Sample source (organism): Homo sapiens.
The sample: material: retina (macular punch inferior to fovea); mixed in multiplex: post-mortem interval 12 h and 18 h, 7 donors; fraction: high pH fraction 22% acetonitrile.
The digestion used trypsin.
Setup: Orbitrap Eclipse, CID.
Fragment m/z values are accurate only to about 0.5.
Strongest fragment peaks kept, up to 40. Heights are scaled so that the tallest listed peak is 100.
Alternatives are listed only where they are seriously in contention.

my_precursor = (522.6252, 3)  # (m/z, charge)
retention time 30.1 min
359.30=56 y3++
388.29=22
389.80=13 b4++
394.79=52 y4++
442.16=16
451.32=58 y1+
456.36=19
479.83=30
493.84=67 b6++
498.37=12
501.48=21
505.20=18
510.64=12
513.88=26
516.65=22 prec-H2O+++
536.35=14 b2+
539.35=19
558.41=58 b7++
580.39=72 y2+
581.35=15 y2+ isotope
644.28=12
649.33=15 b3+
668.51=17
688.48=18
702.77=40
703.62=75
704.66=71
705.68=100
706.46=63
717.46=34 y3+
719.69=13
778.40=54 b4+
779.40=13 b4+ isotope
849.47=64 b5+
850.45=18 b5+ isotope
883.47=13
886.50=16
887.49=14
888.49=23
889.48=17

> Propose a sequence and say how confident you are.
(tmtpro)-AC(cam)IEAHEK(tmtpro) (very strong)

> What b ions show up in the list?
b2, b3, b4, b5, b6 and b7.